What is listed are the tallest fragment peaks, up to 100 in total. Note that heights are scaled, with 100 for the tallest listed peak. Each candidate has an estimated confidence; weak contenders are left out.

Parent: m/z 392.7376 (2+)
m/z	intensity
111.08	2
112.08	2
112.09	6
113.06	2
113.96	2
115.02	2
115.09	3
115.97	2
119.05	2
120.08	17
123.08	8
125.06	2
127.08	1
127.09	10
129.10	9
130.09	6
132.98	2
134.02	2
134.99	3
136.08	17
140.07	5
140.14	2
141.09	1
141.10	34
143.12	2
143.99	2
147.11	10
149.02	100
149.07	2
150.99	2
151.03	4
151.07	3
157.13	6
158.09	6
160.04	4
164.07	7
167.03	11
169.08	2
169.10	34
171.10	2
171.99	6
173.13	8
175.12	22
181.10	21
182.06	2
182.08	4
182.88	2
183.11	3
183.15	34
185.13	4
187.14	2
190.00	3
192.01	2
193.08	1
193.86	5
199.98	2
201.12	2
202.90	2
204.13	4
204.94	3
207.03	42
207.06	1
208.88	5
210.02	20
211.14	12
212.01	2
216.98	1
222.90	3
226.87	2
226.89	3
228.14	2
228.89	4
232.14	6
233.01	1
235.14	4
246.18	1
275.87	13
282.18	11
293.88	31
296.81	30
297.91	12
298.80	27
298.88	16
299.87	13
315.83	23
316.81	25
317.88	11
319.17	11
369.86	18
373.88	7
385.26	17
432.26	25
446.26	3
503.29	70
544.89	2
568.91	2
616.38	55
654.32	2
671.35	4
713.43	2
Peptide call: APLAISGR
Assignment confidence: very strong
Other contenders: none close
Mods: none
Chemical formula: C34H61N11O10
Calculated mass: 783.4603 Da
Cleavages seen: 7 of 7
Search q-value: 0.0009
Residues the ladder does not order: none
Labelled peaks:
112.09,immonium R-NH3
141.10,a2
158.09,y1-NH3
169.10,b2
175.12,y1
232.14,y2
282.18,b3
319.17,y3
432.26,y4
503.29,y5
616.38,y6
713.43,y7

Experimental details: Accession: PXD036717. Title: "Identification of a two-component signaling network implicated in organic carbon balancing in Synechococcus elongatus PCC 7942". The material is from Synechococcus elongatus PCC 7942 = FACHB-805. The study looks for two-component signaling proteins in Synechococcus elongatus PCC 7942 that may sense sugar or energy status, using a strain engineered to export sucrose (CscB-SPS). Proximity labeling with APEX2 fused to RpaA, CikB, ManS or NblS mapped the protein interactors of each factor against the parent strain without the fusion. The runs here are combined search outputs for each bait-versus-control comparison. Recorded for this sample: strain: PCC 7942; material: cells; genotype: sucrose export strain (CscB-SPS); extract: streptavidin-enriched biotinylated proteins; comparison: ManS-APEX2 bait versus parent strain without fusion. Proteolysis: trypsin. Which instrument? Q Exactive. The software merged each recognised isotope cluster into one peak at charge 1.